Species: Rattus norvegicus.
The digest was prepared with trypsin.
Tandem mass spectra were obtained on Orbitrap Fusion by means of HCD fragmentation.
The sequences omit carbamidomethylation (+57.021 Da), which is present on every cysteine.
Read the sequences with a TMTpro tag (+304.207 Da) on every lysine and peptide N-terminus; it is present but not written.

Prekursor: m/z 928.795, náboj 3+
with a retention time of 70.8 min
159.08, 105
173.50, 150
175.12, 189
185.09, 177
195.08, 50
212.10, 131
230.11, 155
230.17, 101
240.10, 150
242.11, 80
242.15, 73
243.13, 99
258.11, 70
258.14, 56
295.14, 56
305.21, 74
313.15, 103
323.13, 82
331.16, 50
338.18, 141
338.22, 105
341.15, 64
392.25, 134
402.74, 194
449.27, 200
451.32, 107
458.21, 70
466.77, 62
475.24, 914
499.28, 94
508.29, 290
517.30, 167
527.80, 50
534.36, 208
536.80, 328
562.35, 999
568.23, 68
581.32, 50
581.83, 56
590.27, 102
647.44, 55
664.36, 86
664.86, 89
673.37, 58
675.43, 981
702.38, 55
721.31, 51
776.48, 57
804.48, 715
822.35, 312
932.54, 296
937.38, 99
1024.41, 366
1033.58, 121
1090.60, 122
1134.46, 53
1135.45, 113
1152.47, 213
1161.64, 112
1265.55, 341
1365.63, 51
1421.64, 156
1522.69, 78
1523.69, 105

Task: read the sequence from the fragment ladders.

Precursor m/z = 928.795, charge = 3+, neutral mass = 2783.363 Da.

From a start of water plus a proton (19.018), the y ions read from the C-terminal end:
y1 175.12: +156.10 = R
y2 338.18: +163.06 = Y
y3 475.24: +137.06 = H
y4 590.27: +115.03 = D
y5 721.31: +131.04 = M
y6 822.35: +101.04 = T
y7 937.38: +115.03 = D
y8 1024.41: +87.03 = S
y9 1152.47: +128.06 = Q
y10 1265.55: +113.08 = L/I
y(n) 1421.64: +156.09 = tentatively R, or G + V, order unknown
y(n) 1522.69: +101.05 = T
What is left from the last y ion to MH+: 1261.68 = a gap (residues unknown)

b series (read from the N-terminus; start 1.007, a proton):
b1 392.25: +391.24 = S with the terminal +304.21
b2 449.27: +57.02 = G
b3 562.35: +113.08 = L/I
b4 675.43: +113.08 = L/I
b5 804.48: +129.05 = E
b6 932.54: +128.06 = Q
b7 1033.58: +101.04 = T
b8 1090.60: +57.02 = G
b9 1161.64: +71.04 = A

From b 1161.64, y 1522.69 and the neutral mass: 101.05 = T

These steps get as far as SGLLEQTGATT<gap 156.09>LQSDTMDHYR, leaving the gaps open. Mass does not tell L from I, so L stands for either.

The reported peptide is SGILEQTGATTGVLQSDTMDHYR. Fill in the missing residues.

156.09 Da is GV, whose residues add up to 156.090.
The whole peptide comes to 2783.372 Da, against 2783.363 measured.

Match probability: 0.99
Fragment ions: {"internal-TG": 159.08, "y1": 175.12, "internal-QT-H2O": 212.10, "internal-QT": 230.11, "internal-EQ-H2O": 240.10, "internal-LQ": 242.15, "internal-LE": 243.13, "internal-EQ": 258.11, "internal-TGV": 258.14, "tag ion": 305.21, "internal-TGAT": 331.16, "y2": 338.18, "b1": 392.25, "b2": 449.27, "y3-NH3": 458.21, "y3": 475.24, "a3": 534.36, "b3": 562.35, "y9-NH3++": 568.23, "y4": 590.27, "a4": 647.44, "b4": 675.43, "y5": 721.31, "a5": 776.48, "b5": 804.48, "y6": 822.35, "b6": 932.54, "y7": 937.38, "y8": 1024.41, "b7": 1033.58, "b8": 1090.60, "y9-H2O": 1134.46, "y9-NH3": 1135.45, "y9": 1152.47, "b9": 1161.64, "y10": 1265.55, "y12": 1421.64, "y13": 1522.69, "y13 isotope": 1523.69}